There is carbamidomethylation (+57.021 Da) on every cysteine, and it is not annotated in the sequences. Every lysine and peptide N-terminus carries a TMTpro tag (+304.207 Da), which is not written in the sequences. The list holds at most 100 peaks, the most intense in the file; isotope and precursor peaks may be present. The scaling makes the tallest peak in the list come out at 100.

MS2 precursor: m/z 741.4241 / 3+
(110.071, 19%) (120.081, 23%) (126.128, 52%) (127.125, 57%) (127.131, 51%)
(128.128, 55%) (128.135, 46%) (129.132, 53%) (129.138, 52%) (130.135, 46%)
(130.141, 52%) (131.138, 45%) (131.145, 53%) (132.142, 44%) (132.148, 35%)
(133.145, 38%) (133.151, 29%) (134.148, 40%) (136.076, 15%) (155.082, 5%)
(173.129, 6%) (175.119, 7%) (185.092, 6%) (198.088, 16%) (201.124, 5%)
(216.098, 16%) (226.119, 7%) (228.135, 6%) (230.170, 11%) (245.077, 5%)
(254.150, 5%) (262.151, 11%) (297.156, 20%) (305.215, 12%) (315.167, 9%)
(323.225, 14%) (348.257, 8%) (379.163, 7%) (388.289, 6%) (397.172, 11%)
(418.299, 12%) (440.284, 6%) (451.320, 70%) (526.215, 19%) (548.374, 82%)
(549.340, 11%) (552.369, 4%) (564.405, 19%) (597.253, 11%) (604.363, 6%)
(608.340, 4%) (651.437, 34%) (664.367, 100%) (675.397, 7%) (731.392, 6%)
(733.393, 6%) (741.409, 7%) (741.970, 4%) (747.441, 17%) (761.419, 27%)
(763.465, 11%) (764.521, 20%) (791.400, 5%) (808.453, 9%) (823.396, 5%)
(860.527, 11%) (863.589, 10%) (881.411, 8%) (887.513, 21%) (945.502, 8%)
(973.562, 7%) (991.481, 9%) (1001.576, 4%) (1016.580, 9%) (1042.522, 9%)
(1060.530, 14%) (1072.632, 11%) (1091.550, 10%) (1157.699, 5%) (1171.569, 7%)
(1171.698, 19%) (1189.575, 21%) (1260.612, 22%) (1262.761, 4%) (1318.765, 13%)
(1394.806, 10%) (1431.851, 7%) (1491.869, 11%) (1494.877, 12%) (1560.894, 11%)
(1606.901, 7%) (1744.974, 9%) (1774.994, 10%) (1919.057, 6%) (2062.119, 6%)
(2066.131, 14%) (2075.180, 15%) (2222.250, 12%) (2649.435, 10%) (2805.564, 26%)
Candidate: LMDPPSDEAVVLSIK, probability 99%
Chemical formula: C87[13C]14H170N18[15N]4O30S
Theoretical neutral mass: 2221.2525 Da
Backbone bonds with an ion: 13 of 14
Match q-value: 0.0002
Order taken from the database: P5-S6
Annotated peaks:
y1 451.320
y2 564.405
y3 651.437
y4 764.521
y5 863.589
b1 418.299
b2 549.340
b3 664.367
b4 761.419
b6 945.502
b7 1060.530
b8 1189.575
b9 1260.612
b7-H2O 1042.522
b8-H2O 1171.569
prec 2222.250
int. DPPS 397.172
int. PPSDE 526.215
int. PPSDEA 597.253
intact tag 305.215
tag reporter 126.128
tag reporter 127.125
tag reporter 127.131
tag reporter 128.128
tag reporter 128.135
tag reporter 129.132
tag reporter 129.138
tag reporter 130.135
tag reporter 130.141
tag reporter 131.138
tag reporter 131.145
tag reporter 132.142
tag reporter 132.148
tag reporter 133.145
tag reporter 133.151
tag reporter 134.148

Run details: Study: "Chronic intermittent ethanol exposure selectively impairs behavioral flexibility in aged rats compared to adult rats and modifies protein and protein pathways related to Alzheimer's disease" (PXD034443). The sample was sourced from Rattus norvegicus. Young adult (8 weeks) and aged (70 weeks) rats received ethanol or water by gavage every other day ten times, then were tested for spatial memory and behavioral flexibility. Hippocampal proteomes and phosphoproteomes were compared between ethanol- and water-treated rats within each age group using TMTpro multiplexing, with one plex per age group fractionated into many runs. Recorded for this sample: material: hippocampus; time: young adult (8 weeks old at start); tmt mix: ethanol gavage and water gavage rats; fraction: 3. For digestion, trypsin was used. MS instrument: Q Exactive HF.